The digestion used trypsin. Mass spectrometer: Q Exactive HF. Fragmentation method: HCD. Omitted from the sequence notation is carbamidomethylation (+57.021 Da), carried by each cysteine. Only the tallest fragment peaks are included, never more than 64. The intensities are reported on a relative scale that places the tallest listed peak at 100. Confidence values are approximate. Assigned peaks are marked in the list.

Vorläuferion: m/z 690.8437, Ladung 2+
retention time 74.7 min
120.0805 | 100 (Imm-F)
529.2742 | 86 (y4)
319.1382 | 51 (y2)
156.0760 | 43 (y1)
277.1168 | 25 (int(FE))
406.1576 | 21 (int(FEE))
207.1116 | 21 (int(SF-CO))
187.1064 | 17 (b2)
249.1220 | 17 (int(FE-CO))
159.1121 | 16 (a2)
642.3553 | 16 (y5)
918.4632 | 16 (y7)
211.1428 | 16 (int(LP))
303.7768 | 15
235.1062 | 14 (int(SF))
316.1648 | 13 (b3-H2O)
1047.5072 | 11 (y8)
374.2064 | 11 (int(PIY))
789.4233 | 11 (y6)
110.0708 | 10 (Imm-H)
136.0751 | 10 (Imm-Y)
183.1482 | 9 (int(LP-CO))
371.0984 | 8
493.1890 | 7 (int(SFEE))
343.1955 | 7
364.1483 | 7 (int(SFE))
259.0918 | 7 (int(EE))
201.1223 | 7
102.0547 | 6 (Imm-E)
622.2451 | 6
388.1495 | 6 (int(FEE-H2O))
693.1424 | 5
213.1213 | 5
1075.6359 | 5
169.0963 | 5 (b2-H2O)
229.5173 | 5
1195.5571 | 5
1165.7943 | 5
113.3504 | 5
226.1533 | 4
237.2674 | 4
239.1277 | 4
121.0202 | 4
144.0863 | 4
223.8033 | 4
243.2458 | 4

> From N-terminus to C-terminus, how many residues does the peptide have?
It contains 11 residues.

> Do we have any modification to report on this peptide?
No, nothing to report.

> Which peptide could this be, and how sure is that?
VSFEEFLPIYH, probability 0.99

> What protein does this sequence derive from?
Myosin-2 essential light chain-like (LOC116297489, A0A6P8I212, Actinia tenebrosa), residues 60 to 70.